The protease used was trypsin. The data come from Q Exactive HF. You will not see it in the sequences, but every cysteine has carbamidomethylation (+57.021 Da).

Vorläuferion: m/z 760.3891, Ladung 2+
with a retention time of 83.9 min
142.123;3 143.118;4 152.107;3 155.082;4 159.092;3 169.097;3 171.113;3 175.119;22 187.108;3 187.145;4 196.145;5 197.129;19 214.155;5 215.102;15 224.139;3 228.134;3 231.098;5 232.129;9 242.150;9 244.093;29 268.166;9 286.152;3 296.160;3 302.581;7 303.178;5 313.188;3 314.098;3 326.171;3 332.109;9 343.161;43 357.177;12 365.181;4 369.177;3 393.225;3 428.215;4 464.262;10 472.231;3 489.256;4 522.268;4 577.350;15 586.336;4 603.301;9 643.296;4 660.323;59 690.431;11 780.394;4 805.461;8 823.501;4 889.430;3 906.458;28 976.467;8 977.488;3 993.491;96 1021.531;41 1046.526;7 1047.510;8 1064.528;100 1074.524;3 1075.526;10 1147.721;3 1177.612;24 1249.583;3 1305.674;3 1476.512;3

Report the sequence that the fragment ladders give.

In neutral form, the 2+ precursor at m/z 760.3891 has a mass of 1518.764 Da.

Stepping through the y ions from the C-terminus, beginning from water plus a proton (19.018):
y1 175.119: +156.101 = R
y2 303.178: +128.059 = Q
y3 489.256: +186.078 = W
y4 603.301: +114.045 = N
y5 660.323: +57.022 = G
y7 906.458: +246.135 = a gap, perhaps F + V
y8 993.491: +87.033 = S
y9 1064.528: +71.037 = A
y10 1177.612: +113.084 = L/I
y11 1305.674: +128.062 = Q
From the last y ion to the whole peptide (MH+): 214.10 = a gap, perhaps D + V

Beginning at a proton (1.007), read the b ions from the N-terminus:
b2 215.102: +214.095 = a gap, perhaps D + V
b3 343.161: +128.059 = Q

Reading, N- to C-terminus: [gap 214.095]QLAS[gap 246.135]GNWQR (unresolved stretches are given as masses). Any L could be I.

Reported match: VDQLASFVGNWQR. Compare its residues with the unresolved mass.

- VD: calculated 214.095, observed 214.095
- FV: calculated 246.137, observed 246.135
Its calculated mass is 1518.758 Da, and the precursor gives 1518.764.

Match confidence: confident
Peaks accounted for:
y1 +R 175.119
y2 +Q 303.178
y3 +W 489.256
y4 +N 603.301
y5 +G 660.323
y7 +FV 906.458
y8 +S 993.491
y9 +A 1064.528
y10 +L 1177.612
y11 +Q 1305.674
b2 +VD 215.102
b3 +Q 343.161
y2-NH3 286.152
y3-NH3 472.231
y5-NH3 643.296
y7-NH3 889.430
y8-NH3 976.467
y9-H2O 1046.526
y9-NH3 1047.510
a2 187.108
internal-QL-CO 214.155
internal-QL 242.150
internal-DQ 244.093
internal-QLA 313.188
internal-DQL 357.177
internal-DQLA 428.215
imm W 159.092